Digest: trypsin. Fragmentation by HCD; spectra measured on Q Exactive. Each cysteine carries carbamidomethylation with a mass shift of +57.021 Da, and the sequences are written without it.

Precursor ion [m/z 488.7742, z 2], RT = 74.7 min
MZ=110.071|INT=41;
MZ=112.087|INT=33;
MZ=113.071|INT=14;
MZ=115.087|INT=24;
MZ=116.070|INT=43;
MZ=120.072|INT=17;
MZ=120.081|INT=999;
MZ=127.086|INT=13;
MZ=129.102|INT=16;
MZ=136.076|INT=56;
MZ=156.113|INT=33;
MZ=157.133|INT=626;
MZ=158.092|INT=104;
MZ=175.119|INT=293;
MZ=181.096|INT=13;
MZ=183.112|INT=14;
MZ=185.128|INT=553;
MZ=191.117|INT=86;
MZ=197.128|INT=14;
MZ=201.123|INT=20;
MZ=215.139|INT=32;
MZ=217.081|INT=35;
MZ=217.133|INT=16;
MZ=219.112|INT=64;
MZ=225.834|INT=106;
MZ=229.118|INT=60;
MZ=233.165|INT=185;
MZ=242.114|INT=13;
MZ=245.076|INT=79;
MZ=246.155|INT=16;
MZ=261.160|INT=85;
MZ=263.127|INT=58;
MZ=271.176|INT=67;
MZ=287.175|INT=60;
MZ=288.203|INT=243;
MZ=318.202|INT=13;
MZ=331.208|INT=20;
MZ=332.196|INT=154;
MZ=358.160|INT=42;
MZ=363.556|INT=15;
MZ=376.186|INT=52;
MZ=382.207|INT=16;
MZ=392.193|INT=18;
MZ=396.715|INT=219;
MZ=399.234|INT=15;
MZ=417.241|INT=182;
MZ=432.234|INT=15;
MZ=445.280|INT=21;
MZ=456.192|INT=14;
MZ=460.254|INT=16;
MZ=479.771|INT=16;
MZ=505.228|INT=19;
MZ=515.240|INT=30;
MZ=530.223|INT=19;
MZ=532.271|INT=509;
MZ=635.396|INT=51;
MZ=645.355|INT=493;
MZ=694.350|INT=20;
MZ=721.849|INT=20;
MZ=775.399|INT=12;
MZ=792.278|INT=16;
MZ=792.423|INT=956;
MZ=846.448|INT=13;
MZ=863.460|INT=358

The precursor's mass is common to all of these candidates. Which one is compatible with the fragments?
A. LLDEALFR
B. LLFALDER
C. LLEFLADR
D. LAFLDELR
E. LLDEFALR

Option D.

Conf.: firm
Assigned peaks:
112.087 → immonium R-17
120.081 → immonium F
157.133 → a2
158.092 → y1-17
175.119 → y1
185.128 → b2
191.117 → internal-AF-28
201.123 → internal-LD-28
217.081 → internal-DE-28
219.112 → internal-AF
229.118 → internal-LD
233.165 → internal-FL-28
245.076 → internal-DE
261.160 → internal-FL
271.176 → y2-17
288.203 → y2
332.196 → b3
358.160 → internal-LDE
376.186 → internal-FLD
396.715 → y6(2+)
399.234 → y3-18
417.241 → y3
432.234 → y7(2+)
445.280 → b4
479.771 → prec-18(2+)
505.228 → internal-FLDE
515.240 → y4-17
532.271 → y4
645.355 → y5
775.399 → y6-17
792.423 → y6
863.460 → y7